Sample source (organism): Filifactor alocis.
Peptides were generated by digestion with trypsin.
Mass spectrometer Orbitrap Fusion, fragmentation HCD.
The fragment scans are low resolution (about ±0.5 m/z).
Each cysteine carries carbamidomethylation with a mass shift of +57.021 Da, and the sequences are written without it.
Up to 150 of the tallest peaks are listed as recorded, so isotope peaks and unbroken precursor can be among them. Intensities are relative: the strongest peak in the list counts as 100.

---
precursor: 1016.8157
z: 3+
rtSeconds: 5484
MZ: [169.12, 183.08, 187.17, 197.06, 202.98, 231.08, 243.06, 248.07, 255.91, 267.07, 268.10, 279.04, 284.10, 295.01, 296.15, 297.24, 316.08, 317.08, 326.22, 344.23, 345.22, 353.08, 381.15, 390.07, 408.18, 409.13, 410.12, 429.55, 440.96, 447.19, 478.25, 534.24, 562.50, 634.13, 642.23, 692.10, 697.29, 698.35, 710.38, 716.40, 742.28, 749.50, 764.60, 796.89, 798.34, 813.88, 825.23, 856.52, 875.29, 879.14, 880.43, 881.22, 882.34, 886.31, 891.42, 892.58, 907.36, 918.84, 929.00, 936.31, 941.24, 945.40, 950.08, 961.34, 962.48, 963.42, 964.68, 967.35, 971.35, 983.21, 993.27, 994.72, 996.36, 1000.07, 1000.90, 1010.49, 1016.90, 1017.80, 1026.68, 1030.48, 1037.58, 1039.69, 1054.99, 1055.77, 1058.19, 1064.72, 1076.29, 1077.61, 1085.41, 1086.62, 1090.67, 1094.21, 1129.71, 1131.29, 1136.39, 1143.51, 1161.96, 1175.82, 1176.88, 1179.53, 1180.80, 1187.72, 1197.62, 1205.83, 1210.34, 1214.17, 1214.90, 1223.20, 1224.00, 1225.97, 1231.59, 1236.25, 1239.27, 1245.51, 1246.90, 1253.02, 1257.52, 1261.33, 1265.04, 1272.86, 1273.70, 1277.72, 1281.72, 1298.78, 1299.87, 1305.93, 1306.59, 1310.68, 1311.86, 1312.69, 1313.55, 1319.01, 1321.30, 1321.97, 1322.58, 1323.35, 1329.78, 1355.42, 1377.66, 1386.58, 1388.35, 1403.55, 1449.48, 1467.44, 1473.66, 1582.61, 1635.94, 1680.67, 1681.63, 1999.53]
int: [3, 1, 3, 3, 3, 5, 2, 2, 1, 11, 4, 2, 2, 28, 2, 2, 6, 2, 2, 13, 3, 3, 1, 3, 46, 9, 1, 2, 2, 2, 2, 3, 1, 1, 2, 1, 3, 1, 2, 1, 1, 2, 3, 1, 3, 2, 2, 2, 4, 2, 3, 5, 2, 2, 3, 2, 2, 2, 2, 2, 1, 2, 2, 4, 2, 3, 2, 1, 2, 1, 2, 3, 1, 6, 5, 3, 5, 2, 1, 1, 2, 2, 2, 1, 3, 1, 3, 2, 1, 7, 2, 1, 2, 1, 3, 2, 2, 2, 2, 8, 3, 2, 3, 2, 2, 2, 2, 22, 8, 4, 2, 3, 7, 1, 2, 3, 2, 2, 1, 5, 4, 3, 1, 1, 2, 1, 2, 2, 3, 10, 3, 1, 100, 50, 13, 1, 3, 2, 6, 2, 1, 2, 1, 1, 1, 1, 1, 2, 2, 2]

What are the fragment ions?
248.07 y2; 534.24 y5; 697.29 y6; 798.34 y7; 961.34 y8; 1076.29 y9; 891.42 y15^2; 1086.62 y19^2; 1179.53 y21^2; 1223.20 y22^2; 1321.30 y24^2; 1377.66 y25^2; 295.01 b2; 408.18 b3; 231.08 y2-NH3; 390.07 b3-H2O; 1306.59 b13-H2O; 267.07 a2; 409.13 b3 13C; 698.35 y6 13C; 962.48 y8 13C

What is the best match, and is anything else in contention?
M[+15.9949]FIPVSSVGDAFGLTRDYDYTYSQATK
Assignment confidence: 99%

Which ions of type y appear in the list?
y2, y5, y6, y7, y8, y9, y15, y19, y21, y22, y24 and y25.

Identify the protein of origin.
Copper amine oxidase domain protein (HMPREF0389_01225, D6GSY8), residues 674 to 700.

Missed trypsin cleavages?
n = 1; after R16.